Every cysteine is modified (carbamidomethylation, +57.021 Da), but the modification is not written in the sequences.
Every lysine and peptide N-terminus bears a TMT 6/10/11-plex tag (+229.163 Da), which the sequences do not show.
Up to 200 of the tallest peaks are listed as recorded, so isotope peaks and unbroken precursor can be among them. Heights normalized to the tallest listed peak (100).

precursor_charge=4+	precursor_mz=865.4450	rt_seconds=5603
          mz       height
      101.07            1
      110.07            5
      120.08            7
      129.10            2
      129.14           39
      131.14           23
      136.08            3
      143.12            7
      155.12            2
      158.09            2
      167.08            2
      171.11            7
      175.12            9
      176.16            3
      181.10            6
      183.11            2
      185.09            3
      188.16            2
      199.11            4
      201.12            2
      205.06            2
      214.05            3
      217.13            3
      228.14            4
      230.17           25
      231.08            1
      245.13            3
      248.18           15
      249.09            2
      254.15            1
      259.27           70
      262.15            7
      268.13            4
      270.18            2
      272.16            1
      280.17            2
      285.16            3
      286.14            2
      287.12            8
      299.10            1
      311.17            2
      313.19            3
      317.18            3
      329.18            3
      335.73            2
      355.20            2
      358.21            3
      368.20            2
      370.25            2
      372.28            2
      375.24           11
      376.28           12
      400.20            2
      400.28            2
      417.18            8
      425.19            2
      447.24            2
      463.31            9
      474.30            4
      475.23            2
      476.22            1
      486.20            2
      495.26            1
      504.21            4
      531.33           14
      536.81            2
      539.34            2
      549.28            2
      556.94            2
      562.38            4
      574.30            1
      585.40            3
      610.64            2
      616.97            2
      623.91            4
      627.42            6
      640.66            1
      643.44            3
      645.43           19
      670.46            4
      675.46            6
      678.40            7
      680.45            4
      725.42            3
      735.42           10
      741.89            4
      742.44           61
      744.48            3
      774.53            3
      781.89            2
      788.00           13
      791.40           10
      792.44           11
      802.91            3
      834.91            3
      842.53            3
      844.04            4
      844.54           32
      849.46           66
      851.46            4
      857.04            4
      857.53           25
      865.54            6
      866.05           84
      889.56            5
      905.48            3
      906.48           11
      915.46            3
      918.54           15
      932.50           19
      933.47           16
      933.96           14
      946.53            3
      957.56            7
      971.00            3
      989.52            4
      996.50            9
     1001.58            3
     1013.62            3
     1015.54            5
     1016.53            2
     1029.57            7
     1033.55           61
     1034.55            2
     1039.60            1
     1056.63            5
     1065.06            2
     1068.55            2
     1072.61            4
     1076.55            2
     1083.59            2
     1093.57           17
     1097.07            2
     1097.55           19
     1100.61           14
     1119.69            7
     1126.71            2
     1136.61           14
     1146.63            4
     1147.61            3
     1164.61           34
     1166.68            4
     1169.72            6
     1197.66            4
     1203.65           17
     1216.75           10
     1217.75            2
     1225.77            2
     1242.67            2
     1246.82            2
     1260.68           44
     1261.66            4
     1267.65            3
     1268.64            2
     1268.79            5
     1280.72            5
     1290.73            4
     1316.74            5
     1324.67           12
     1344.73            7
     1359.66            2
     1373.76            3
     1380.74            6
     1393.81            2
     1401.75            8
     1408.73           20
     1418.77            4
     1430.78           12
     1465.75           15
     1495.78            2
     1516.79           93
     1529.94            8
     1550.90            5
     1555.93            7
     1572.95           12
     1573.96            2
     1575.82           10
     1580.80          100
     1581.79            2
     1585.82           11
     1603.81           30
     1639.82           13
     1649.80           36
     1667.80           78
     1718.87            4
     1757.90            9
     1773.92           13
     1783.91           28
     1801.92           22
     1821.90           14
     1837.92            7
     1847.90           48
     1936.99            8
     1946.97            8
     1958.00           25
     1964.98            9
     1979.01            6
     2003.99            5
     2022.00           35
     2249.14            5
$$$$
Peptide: GLARDGFM[Oxidation]APFGDSPTVGIGGITM[Oxidation]GGGFGVLSR
Chance of being right: 90%
Molecular formula: C149[13C]4H241N40[15N]O46S2
Calculated monoisotopic mass: 3457.7325 Da
Error: +5.3 ppm
Explained intensity: 59%
Cleavages seen: 26 of 32
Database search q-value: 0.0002
Protein match: Uncharacterized FAD-linked oxidoreductase YvdP (yvdP, O06997)
Protein positions: 112-144
Organism: Bacillus subtilis
Observed mass: 3457.751 Da
Fragment annotation: 120.08 F immonium, 129.14 tag reporter, 131.14 tag reporter, 143.12 int. GI-CO, 158.09 y1-NH3, 167.08 int. SP-H2O, 171.11 int. GI, 175.12 y1, 181.10 int. PT-H2O, 183.11 int. TV-H2O, 185.09 int. SP, 199.11 int. PT, 201.12 int. TV, 205.06 int. M[Oxidation]G, 228.14 int. GIG, 230.17 cleaved tag, 231.08 int. TM[Oxidation]-H2O, 245.13 y2-NH3, 249.09 int. TM[Oxidation], 254.15 int. GIT-H2O, 262.15 y2, 268.13 int. SPT-H2O, 270.18 int. VGI, 272.16 int. GIT, 285.16 int. GIGG, 286.14 int. SPT, 329.18 int. GGIT, 355.20 int. PTVG, 358.21 y3-NH3, 372.28 a2, 375.24 y3, 400.28 b2, 417.18 int. PFGD, 474.30 y4, 504.21 int. PFGDS, 531.33 y5, 549.28 y11 2+, 574.30 b9-NH3 2+, 627.42 b4, 678.40 y6, 725.42 b5-NH3, 735.42 y7, 742.44 b5, 781.89 b13-H2O 2+, 792.44 y8, 849.46 y9, 918.54 a7, 932.50 y10-CH4SO, 946.53 b7, 996.50 y10, 1029.57 b8-CH4SO, 1033.55 y11-CH4SO, 1034.55 y11-CH4SO isotope, 1076.55 b8-NH3, 1093.57 b8, 1097.55 y11, 1100.61 b9-CH4SO, 1136.61 a9, 1146.63 y12-CH4SO, 1164.61 b9, 1197.66 b10-CH4SO, 1203.65 y13-CH4SO, 1260.68 y14-CH4SO, 1261.66 b10, 1267.65 y13, 1324.67 y14, 1344.73 b11-CH4SO, 1373.76 y15-CH4SO, 1380.74 a11, 1401.75 b12-CH4SO, 1408.73 b11, 1430.78 y16-CH4SO, 1465.75 b12, 1516.79 b13-CH4SO, 1603.81 b14-CH4SO, 1639.82 a14, 1649.80 b14-H2O, 1667.80 b14, 1801.92 b16-CH4SO, 1847.90 b16-H2O, 1936.99 a17, 1946.97 b17-H2O, 1958.00 b18-CH4SO, 1964.98 b17, 2003.99 b18-H2O, 2022.00 b18, 2249.14 b21

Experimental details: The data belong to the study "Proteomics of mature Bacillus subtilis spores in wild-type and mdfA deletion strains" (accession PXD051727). The sample was sourced from Bacillus subtilis PY79. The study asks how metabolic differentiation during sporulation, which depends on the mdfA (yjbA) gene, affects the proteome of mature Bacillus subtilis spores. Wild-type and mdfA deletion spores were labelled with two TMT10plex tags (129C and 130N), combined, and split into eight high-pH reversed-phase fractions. Proteolysis: trypsin. Acquisition instrument: Orbitrap Fusion.